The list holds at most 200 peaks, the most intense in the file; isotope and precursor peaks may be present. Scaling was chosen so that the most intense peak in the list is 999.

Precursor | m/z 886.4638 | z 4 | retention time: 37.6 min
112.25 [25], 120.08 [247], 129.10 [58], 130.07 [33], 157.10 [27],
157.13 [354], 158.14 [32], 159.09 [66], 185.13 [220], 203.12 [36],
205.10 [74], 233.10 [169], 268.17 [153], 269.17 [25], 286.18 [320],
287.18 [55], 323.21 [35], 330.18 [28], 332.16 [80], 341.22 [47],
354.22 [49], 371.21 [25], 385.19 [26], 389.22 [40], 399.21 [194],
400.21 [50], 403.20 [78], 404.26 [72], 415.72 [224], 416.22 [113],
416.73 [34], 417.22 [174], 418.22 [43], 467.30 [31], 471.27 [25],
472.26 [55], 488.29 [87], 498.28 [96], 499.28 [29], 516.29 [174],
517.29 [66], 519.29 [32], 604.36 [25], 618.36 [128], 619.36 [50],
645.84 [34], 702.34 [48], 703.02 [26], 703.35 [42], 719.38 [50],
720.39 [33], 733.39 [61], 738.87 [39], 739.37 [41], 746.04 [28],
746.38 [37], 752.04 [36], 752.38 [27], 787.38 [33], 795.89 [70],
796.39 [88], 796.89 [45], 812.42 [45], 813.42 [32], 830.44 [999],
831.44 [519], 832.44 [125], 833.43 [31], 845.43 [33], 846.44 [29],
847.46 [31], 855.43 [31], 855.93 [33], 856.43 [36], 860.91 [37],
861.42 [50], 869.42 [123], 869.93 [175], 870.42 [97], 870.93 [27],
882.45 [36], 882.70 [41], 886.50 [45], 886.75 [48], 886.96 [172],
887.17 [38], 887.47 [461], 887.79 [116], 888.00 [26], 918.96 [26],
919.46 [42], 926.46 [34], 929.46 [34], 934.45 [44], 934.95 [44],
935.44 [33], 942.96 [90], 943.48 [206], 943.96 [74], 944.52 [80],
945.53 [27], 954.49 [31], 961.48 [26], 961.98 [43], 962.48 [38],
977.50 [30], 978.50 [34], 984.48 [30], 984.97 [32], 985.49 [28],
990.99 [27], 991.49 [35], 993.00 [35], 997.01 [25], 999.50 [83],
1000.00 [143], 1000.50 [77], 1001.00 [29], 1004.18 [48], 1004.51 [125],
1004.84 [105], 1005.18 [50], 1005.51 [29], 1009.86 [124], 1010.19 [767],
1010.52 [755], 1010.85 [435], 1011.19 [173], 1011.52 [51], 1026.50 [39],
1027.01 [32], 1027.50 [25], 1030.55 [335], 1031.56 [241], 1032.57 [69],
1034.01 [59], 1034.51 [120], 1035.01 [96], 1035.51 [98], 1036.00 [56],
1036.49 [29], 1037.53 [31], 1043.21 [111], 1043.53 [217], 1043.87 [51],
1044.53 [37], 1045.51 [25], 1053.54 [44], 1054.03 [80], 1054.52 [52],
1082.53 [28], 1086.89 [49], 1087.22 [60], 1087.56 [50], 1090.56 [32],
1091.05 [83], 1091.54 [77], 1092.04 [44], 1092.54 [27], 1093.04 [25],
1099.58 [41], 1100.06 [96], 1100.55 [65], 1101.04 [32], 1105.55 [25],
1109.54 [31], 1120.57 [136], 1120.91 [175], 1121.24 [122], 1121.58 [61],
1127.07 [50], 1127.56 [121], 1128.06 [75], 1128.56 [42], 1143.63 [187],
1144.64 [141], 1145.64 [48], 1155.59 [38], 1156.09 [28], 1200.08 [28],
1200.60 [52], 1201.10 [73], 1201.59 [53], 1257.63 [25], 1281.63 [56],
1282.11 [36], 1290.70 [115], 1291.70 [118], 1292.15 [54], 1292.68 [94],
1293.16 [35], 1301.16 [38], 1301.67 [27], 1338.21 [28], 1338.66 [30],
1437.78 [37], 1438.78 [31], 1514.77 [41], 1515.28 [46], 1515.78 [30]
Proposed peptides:
* ALTMVPAGKIHDKEEANWNFFLSLPDVDRTK | near certain
Modifications: none
Elemental formula: C160H248N42O47S
Precursor mass error: +6.6 ppm
Protein: Pyruvate flavodoxin/ferredoxin oxidoreductase domain protein (Amuc_0799, B2UQ98)
Organism: Akkermansia muciniphila
Fragment ions:
* 120.08 = imm. F
* 129.10 = y1-H2O
* 157.13 = a2
* 158.14 = a2+i
* 159.09 = imm. W
* 185.13 = b2
* 205.10 = internal TM-CO
* 233.10 = internal TM
* 268.17 = b3-H2O
* 269.17 = b3-H2O+i
* 286.18 = b3
* 287.18 = b3+i
* 332.16 = internal TMV
* 389.22 = a4
* 399.21 = b4-H2O
* 400.21 = b4-H2O+i
* 404.26 = y3
* 415.72 = y7²⁺
* 416.22 = y7²⁺+i
* 416.73 = y7²⁺+2i
* 417.22 = b4
* 418.22 = b4+i
* 467.30 = internal PAGKI
* 472.26 = y8²⁺
* 488.29 = a5
* 498.28 = b5-H2O
* 499.28 = b5-H2O+i
* 516.29 = b5
* 517.29 = b5+i
* 519.29 = y4
* 604.36 = internal PAGKIH
* 618.36 = y5
* 619.36 = y5+i
* 719.38 = y12²⁺
* 733.39 = y6
* 812.42 = y7-H2O
* 813.42 = y7-H2O+i
* 830.44 = y7
* 831.44 = y7+i
* 832.44 = y7+2i
* 926.46 = y15²⁺
* 961.98 = y16²⁺
* 962.48 = y16²⁺+i
* 977.50 = y25³⁺
* 1009.86 = y26³⁺
* 1026.50 = y17²⁺
* 1027.01 = y17²⁺+i
* 1030.55 = y9
* 1031.56 = y9+i
* 1032.57 = y9+2i
* 1053.54 = b19²⁺
* 1054.03 = b19²⁺+i
* 1082.53 = y18-NH3²⁺
* 1127.07 = b20²⁺
* 1127.56 = b20²⁺+i
* 1128.06 = b20²⁺+2i
* 1128.56 = b20²⁺+3i
* 1143.63 = y10
* 1144.64 = y10+i
* 1145.64 = y10+2i
* 1200.60 = b21²⁺
* 1201.10 = b21²⁺+i
* 1201.59 = b21²⁺+2i
* 1290.70 = y11
* 1291.70 = y11+i
* 1292.15 = b23-NH3²⁺
* 1437.78 = y12
* 1438.78 = y12+i

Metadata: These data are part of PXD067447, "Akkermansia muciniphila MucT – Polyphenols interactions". In terms of species, the sample is from Akkermansia muciniphila ATCC BAA-835. Conditions of this sample: strain: MucT (ATCC BAA-835); material: cells; medium: basal medium; treatment: vehicle control; time: 21 h. Digested with trypsin. The mass spectrometer used was Orbitrap Exploris 480, with HCD as the fragmentation method.